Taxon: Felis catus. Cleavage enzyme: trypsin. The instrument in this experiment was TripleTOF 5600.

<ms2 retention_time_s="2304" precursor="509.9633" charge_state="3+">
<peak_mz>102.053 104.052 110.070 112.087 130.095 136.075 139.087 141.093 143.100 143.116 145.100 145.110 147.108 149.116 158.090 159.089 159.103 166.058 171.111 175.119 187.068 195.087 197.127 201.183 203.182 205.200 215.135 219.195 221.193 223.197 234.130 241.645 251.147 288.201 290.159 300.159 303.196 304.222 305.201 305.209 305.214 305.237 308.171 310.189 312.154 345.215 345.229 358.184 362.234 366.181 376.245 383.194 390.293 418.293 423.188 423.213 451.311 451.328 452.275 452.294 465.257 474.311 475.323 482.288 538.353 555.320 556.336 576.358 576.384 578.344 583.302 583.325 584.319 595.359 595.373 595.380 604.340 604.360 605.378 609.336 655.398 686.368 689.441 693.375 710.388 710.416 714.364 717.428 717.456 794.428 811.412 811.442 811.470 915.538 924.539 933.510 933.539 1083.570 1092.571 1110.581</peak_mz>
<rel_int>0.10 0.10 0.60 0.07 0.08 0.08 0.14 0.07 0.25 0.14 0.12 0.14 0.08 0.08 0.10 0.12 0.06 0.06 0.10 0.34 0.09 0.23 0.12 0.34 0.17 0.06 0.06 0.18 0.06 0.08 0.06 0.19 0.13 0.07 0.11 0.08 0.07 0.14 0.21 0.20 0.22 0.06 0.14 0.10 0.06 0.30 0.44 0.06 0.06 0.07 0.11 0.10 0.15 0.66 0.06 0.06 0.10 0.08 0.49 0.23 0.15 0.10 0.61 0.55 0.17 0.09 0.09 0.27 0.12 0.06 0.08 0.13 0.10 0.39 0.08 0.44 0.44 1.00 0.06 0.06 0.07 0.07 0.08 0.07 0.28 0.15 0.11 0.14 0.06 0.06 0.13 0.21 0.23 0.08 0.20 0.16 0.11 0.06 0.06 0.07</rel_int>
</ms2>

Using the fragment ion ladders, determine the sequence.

With m/z 509.9633 and charge 3+, the precursor has a neutral mass of 1526.868 Da.

y series (read from the C-terminus; start 19.018, water plus a proton):
y1 175.119: +156.101 = R
y2 288.201: +113.082 = L/I
y3 345.229: +57.028 = G
y4 482.288: +137.059 = H
y5 595.373: +113.085 = L/I
y6 710.388: +115.015 = D
y7 811.442: +101.054 = T
y8 924.539: +113.097 = L/I
Step from the final y ion to the whole peptide (MH+): 603.34 = an unassigned stretch

b ions, from the N-terminus, starting at a proton (1.007):
b1 418.293: +417.286 = L/I with the terminal +304.21
b2 475.323: +57.030 = G
b3 604.360: +129.037 = E
b4 717.456: +113.096 = L/I

Peptide: [+304.2054]-LGELTDLHGLR | calculated mass: 1526.872 Da. These steps cannot tell L from I.

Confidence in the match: 99%
Fragment matches:
175.119	y1 +R
288.201	y2 +L
345.229	y3 +G
482.288	y4 +H
241.645	y4^2+
595.373	y5 +L
710.388	y6 +D
811.442	y7 +T
924.539	y8 +L
1110.581	y10 +GE
418.293	b1 +[+304.2054]-L
475.323	b2 +G
604.360	b3 +E
717.456	b4 +L
933.510	b6 +TD
158.090	y1-NH3
465.257	y4-NH3
578.344	y5-NH3
693.375	y6-NH3
794.428	y7-NH3
1092.571	y10-H2O
583.325	b8-H2O^2+
576.358	a3
308.171	LHG internal
102.053	imm. E
110.070	imm. H
112.087	imm. R-NH3
305.214	cleaved tag